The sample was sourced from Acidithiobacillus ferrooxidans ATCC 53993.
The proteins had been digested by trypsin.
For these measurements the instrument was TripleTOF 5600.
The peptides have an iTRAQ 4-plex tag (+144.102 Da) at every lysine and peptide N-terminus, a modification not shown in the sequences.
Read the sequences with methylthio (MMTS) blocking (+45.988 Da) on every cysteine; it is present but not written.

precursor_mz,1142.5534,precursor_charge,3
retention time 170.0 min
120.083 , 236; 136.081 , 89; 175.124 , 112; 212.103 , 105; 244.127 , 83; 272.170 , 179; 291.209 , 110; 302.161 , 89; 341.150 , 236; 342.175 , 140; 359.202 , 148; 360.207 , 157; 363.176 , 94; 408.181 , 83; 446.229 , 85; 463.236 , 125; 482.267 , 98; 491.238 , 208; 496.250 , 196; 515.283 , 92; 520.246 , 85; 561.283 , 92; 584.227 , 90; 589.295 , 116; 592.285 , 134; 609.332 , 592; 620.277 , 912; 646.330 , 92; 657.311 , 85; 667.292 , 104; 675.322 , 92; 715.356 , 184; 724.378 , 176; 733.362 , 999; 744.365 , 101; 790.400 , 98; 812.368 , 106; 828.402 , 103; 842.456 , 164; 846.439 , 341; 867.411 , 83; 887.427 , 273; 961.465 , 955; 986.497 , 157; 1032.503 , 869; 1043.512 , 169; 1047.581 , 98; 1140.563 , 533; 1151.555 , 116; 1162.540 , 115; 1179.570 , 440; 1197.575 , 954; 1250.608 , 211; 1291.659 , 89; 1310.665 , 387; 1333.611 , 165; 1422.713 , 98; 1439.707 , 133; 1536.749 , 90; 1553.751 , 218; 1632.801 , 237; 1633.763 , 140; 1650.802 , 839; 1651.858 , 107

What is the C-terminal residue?
R = arginine.

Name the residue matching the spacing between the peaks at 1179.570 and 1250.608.
The two peaks differ by 71.038; this matches alanine (A), residue mass 71.037.

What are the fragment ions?
y2 (272.170), y3 (359.202), y4 (496.250), y5 (609.332), y6 (724.378), y7 (887.427), y8 (986.497), y9 (1043.512), y10 (1140.563), y12 (1310.665), y13 (1439.707), y14 (1553.751), y15 (1650.802), y21²⁺ (1197.575), b3 (491.238), b4 (620.277), b5 (733.362), b6 (846.439), b7 (961.465), b8 (1032.503), b9 (1179.570), b10 (1250.608), y3-NH3 (342.175), y14-NH3 (1536.749), y15-H2O (1632.801), y15-NH3 (1633.763), b5-H2O (715.356), b9-NH3 (1162.540), a3 (463.236), a4 (592.285), F immonium (120.083)

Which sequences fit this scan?
SQMELLDAFATFNYPNEIGPGVYDIHSPR
Estimated probability: 99%

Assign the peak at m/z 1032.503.
m/z: 1032.503 | Ion: b8 | Description: the first 8 residues (SQMELLDA), charge 1+

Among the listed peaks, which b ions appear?
b3, b4, b5, b6, b7, b8, b9 and b10.

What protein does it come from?
5-methyltetrahydropteroyltriglutamate--homocysteine methyltransferase (metE, B5ELU7), residues 698 to 726.